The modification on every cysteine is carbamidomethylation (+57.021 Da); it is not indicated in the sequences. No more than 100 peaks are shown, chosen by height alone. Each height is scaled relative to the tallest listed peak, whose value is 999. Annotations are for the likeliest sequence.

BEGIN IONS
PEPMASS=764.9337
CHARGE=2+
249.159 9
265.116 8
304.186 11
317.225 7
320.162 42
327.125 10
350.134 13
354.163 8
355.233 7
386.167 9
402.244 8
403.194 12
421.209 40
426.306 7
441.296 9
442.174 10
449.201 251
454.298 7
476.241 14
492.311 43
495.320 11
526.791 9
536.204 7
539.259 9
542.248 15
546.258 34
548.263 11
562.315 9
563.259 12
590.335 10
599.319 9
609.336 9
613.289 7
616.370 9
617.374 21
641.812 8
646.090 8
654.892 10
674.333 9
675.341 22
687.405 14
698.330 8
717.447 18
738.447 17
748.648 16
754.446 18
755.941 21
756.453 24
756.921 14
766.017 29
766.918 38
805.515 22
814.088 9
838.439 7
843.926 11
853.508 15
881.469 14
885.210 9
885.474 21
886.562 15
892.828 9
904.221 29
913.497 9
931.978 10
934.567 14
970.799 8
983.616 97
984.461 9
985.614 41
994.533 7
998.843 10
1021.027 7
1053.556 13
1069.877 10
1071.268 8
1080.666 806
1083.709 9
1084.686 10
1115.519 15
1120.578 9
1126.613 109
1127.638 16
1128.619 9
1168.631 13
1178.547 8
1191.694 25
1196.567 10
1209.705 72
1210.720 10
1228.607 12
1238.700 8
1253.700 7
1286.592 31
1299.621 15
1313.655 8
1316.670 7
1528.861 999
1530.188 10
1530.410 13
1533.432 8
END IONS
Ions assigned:
ion	m/z
b3	320.16
a4	421.21
b4	449.20
y8^2+	492.31
b5	546.26
y11^2+	654.89
y7	886.56
y8	983.62
y9	1080.67
y10-18	1191.69
y10	1209.71
b11	1253.70
p	1528.86
Best hit: YGVEPPGLIK[hydroxyisobutyryl]LEK [very low] / YGVEPPGLIKLEK[hydroxyisobutyryl] [very low]

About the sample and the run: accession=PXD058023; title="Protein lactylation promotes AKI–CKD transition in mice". The sample derives from Mus musculus. Sample conditions: material: kidney. Proteolytic enzyme: trypsin. Run on timsTOF Pro. Where isotope peaks gave a fragment's charge, it was converted to its singly charged m/z.